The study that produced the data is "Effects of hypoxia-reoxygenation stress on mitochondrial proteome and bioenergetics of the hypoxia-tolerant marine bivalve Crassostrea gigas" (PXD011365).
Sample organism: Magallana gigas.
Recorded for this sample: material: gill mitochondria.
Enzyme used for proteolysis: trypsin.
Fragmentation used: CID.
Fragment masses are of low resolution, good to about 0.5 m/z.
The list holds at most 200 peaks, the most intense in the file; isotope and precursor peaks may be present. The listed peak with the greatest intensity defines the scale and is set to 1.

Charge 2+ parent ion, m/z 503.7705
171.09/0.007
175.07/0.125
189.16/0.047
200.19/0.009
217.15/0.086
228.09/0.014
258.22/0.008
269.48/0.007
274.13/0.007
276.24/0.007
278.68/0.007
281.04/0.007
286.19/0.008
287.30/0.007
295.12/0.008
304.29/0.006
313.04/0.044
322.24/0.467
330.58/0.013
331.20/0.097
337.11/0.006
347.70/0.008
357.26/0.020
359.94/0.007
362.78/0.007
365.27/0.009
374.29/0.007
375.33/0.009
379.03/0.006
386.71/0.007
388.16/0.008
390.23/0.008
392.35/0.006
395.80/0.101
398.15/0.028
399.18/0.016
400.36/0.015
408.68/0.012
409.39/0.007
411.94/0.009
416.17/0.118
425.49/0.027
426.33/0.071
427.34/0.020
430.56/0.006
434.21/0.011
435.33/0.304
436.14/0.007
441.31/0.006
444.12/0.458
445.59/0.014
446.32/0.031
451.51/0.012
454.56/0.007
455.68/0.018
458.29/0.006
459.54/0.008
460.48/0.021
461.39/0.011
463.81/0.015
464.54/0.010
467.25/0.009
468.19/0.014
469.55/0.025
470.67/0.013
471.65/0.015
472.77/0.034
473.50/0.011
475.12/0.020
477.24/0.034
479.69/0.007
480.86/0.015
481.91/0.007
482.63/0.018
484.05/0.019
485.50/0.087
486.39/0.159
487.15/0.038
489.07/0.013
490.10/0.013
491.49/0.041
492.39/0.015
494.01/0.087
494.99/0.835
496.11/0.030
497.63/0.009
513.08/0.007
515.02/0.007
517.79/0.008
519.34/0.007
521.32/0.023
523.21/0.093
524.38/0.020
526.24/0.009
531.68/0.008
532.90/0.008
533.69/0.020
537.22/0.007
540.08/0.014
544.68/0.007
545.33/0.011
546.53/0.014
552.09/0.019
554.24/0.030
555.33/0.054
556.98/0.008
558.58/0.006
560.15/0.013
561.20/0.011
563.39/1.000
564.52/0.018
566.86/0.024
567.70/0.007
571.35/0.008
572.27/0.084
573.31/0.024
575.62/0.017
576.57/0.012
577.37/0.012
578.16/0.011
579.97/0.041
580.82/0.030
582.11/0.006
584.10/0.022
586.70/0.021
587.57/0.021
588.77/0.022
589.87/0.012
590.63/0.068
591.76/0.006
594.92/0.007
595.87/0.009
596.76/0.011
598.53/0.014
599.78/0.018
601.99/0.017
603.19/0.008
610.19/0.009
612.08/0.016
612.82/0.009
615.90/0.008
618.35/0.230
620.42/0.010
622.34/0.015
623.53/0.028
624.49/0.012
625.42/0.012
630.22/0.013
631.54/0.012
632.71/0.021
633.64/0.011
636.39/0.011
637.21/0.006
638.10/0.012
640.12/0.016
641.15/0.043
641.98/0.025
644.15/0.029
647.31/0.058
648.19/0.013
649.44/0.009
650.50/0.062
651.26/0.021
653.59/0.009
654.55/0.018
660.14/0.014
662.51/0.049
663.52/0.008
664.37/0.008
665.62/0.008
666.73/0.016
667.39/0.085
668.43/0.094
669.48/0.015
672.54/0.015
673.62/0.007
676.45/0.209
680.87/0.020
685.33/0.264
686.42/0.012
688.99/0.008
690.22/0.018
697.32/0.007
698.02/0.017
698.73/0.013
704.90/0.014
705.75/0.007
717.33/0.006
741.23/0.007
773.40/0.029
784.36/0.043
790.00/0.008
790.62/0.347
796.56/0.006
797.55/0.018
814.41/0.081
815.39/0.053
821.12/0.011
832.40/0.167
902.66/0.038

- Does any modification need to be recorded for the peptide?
  No reportable modification.

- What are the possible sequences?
  DTNIQLFR 99%

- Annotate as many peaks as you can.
  175.07 y1
189.16 a2
217.15 b2
322.24 y2
331.20 b3
395.80 y6^2
426.33 b4-18
427.34 b4-18 isotope
435.33 y3
436.14 y3 isotope
444.12 b4
446.32 y7^2
494.99 prec-18^2
554.24 b5-18
555.33 b5-17
563.39 y4
564.52 y4 isotope
572.27 b5
573.31 b5 isotope
667.39 b6-18
668.43 b6-17
669.48 b6-17 isotope
676.45 y5
685.33 b6
686.42 b6 isotope
790.62 y6
814.41 b7-18
832.40 b7

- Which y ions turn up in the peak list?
  y1, y2, y3, y4, y5, y6 and y7.

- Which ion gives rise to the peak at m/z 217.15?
  The peak at m/z 217.15 is assigned to b2, which represents the first 2 residues (DT), charge 1+.

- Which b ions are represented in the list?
  b2, b3, b4, b5, b6 and b7.